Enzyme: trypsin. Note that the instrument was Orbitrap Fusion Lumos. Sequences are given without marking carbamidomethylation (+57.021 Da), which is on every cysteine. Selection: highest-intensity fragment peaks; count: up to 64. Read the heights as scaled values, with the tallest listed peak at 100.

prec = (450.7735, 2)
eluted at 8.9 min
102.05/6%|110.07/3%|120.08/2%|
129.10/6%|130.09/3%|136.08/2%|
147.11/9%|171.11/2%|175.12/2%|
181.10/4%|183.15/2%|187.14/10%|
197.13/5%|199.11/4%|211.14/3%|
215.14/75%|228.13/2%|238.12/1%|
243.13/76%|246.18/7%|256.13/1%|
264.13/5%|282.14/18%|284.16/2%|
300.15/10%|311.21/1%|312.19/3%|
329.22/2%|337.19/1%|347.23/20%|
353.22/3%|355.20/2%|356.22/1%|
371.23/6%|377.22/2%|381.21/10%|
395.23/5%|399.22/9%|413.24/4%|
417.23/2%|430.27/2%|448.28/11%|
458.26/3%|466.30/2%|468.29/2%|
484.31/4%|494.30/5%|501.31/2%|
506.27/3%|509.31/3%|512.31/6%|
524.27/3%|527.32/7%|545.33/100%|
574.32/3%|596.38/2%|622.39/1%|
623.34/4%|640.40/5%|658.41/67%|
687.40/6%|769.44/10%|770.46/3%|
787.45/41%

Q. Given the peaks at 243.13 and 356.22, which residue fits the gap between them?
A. A gap of 113.09 fits leucine or isoleucine (L/I), residue mass 113.08.

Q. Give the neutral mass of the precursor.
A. 899.532 Da; that is (m/z − 1.00728) times 2.

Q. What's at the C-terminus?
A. Lysine, K.

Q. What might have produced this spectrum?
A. IELPTTVK - 99%

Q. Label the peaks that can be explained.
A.
immonium E	102.05
y1-H2O	129.10
y1-NH3	130.09
y1	147.11
int. PT-CO	171.11
int. PT-H2O	181.10
int. LP-CO	183.15
int. PT	199.11
int. LP	211.14
a2	215.14
b2	243.13
y2	246.18
int. PTT-H2O	282.14
int. PTT	300.15
int. LPT	312.19
y3-H2O	329.22
y3	347.23
b3	356.22
int. PTTV	399.22
int. LPTT	413.24
y4-H2O	430.27
y4	448.28
y5-H2O	527.32
y5	545.33
y6-H2O	640.40
y6	658.41
y7-H2O	769.44
y7	787.45

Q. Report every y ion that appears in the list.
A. y1, y2, y3, y4, y5, y6 and y7.

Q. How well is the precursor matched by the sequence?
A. Referenced to the computed m/z of 450.7737, the error is -0.4 ppm.

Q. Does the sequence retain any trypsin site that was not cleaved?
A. No missed cleavages.

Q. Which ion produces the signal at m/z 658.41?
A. Peak at m/z 658.41, assigned y6: the last 6 residues (LPTTVK), charge 1+.